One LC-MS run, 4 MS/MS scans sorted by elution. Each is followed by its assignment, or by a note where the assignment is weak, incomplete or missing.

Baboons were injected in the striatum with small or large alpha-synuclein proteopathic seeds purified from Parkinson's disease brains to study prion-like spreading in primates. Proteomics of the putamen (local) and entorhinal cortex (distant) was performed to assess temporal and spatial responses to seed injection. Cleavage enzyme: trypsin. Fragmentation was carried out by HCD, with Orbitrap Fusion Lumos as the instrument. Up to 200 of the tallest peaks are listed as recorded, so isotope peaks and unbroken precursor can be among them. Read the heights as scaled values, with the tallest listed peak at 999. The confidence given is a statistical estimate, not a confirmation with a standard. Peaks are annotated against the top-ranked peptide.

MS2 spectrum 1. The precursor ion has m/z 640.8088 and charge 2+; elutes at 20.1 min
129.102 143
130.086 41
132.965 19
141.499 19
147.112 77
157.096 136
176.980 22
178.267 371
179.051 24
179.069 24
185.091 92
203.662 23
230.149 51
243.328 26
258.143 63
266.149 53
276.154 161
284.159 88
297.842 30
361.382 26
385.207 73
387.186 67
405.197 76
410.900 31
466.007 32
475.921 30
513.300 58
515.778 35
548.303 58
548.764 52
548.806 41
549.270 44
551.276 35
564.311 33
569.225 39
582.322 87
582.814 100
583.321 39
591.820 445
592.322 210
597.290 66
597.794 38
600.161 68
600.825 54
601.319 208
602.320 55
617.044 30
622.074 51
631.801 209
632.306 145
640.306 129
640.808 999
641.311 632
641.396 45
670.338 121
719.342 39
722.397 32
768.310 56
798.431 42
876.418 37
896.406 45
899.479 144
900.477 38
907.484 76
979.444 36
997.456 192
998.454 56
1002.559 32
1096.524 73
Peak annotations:
mz,ion
129.10,y1-H2O
130.09,y1-NH3
147.11,y1
157.10,a2
185.09,b2
230.15,int(TK)
258.14,y2-H2O
266.15,b3-H2O
276.15,y2
284.16,b3
385.21,b4
387.19,y3-H2O
405.20,y3
513.30,b5
548.30,y10-H3PO4 2+
548.76,y9 2+
548.81,y10-H3PO4 2+ isotope
549.27,y9 2+ isotope
582.32,b6-H3PO4
583.32,b6-H3PO4 isotope
591.82,p-H3PO4 2+
592.32,p-H3PO4 2+ isotope
597.29,y10 2+
597.79,y10 2+ isotope
601.32,y5
602.32,y5 isotope
631.80,p-H2O 2+
632.31,p-H2O 2+ isotope
640.81,p 2+
641.31,p 2+ isotope
670.34,y6-H3PO4
768.31,y6
798.43,y7-H3PO4
876.42,b8
896.41,y7
899.48,y8-H3PO4
900.48,y8-H3PO4 isotope
907.48,b9-H3PO4
979.44,y8-H2O
997.46,y8
998.45,y8 isotope
1096.52,y9
Top hit: SPVTKS[+79.9663]PVEEK (99%)
Mods: phosphorylation on S6 | Order not shown by the fragments: P7-V8

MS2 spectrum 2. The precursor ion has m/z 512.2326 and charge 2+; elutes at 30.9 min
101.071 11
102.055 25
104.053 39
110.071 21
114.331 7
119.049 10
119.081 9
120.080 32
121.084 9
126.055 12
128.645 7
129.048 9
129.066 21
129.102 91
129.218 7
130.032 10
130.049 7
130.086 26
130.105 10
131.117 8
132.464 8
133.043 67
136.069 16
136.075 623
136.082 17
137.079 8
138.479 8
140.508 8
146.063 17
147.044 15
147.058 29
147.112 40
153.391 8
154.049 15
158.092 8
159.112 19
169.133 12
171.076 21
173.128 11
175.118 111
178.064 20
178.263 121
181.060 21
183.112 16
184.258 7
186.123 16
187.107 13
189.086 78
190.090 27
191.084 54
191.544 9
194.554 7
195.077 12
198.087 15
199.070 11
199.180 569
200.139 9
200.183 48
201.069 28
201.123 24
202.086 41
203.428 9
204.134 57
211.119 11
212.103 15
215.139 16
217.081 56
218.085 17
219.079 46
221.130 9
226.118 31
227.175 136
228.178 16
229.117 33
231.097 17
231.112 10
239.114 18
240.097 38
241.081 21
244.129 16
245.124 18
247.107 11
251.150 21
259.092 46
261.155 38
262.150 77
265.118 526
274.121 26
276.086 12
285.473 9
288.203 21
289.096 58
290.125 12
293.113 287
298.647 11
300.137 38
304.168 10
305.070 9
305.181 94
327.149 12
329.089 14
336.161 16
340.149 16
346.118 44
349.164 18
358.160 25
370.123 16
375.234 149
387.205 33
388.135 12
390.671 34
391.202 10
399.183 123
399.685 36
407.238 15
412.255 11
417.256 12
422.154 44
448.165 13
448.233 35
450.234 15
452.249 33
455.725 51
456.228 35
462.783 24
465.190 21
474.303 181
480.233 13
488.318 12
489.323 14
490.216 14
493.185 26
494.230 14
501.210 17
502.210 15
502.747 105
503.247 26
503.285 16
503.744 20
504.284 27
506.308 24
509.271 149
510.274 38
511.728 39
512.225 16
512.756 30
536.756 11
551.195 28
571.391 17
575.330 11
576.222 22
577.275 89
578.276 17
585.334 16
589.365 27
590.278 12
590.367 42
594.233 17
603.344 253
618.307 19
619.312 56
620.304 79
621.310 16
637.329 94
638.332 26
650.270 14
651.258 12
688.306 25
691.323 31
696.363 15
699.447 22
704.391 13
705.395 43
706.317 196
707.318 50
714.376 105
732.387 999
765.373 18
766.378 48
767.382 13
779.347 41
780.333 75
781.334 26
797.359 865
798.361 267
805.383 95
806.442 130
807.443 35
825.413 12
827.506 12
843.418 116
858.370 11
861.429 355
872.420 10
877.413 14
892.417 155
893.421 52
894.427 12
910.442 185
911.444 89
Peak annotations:
mz,ion
102.06,imm. E
104.05,imm. M
158.09,y1-NH3
175.12,y1
191.08,a2
201.07,b2-H2O
219.08,b2
300.14,b3-H2O
349.16,y2
448.23,y3
577.28,y4
578.28,y4 isotope
688.31,y5-H2O
706.32,y5
707.32,y5 isotope
805.38,y6
892.42,y7
893.42,y7 isotope
894.43,y7 2nd isotope
Top hit: MSVEEVC[+71.0371]R (40%)

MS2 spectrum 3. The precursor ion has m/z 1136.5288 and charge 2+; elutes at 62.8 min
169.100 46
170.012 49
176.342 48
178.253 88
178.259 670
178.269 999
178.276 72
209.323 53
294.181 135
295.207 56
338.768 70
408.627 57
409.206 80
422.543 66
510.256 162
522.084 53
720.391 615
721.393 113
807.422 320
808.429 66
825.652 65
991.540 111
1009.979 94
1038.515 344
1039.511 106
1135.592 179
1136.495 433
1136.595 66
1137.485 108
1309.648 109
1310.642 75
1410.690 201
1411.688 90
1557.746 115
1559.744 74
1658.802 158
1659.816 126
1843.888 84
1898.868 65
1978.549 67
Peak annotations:
mz,ion
294.18,y2
409.21,y3
510.26,y4
720.39,y6
721.39,y6 isotope
807.42,y7
808.43,y7 isotope
991.54,y9
1309.65,y12
1310.64,y12 isotope
1410.69,y13
1411.69,y13 isotope
1557.75,y14
1658.80,y15
1659.82,y15 isotope
1843.89,y17
Top hit: GENQGQTFTC[+71.0371]GSALSPITDFK (70%)

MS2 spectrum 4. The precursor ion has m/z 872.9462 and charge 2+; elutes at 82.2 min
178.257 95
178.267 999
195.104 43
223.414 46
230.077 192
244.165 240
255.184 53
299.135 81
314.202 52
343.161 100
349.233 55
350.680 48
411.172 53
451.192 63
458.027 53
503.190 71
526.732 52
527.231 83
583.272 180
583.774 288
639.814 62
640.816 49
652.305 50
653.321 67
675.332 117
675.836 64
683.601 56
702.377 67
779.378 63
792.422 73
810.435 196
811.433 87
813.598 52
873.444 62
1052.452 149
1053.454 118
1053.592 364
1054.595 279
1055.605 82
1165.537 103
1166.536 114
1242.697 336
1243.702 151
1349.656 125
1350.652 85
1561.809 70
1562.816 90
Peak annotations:
mz,ion
230.08,b2
343.16,b3
503.19,b4
1242.70,y12
1243.70,y12 isotope
Top hit: NN[+0.9840]LC[+57.0215]PSGSNIISNLLK (35%) or N[+0.9840]NLC[+57.0215]PSGSNIISNLLK (25%)
These differ only in where the modification sits.